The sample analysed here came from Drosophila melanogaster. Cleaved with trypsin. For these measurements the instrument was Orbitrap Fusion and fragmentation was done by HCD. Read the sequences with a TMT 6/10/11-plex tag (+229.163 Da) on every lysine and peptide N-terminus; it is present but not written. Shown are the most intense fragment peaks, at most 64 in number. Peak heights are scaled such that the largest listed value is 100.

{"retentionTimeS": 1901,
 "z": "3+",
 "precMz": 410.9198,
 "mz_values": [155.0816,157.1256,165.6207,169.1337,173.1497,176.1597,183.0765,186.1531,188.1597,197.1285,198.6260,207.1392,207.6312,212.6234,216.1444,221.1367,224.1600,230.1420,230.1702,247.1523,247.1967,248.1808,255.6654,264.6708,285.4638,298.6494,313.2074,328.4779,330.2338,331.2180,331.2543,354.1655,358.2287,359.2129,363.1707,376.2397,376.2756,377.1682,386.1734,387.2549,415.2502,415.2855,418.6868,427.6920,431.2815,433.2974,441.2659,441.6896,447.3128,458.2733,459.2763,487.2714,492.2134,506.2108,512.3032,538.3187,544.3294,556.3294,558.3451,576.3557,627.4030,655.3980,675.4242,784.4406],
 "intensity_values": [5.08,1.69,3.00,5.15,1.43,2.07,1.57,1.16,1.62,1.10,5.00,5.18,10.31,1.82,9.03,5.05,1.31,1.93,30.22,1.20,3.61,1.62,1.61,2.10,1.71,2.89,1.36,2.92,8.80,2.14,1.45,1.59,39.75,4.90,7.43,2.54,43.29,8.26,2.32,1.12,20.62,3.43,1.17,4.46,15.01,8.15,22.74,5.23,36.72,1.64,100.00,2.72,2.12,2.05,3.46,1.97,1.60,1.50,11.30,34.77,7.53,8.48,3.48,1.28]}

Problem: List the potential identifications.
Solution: QTPVEAK 0.99

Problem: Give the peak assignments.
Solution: 169.1337 internal PV-CO | 197.1285 internal PV | 224.1600 y(2)++ | 230.1702 tag ion | 330.2338 a(1) | 358.2287 b(1) | 376.2756 y(1) | 431.2815 a(2) | 441.2659 b(2)-H2O | 447.3128 y(2) | 459.2763 b(2) | 538.3187 b(3)-H2O | 556.3294 b(3) | 558.3451 y(3)-H2O | 576.3557 y(3) | 627.4030 a(4) | 655.3980 b(4) | 675.4242 y(4) | 784.4406 b(5)

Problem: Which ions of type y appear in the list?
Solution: y1, y2, y3 and y4.

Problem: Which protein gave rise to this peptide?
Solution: Bent, isoform F (bt, D1YSG0), residues 2034 to 2040 (shared; other genes: 1).

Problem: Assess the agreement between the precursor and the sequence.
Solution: The error is -0.8 ppm relative to the theoretical m/z of 410.9201.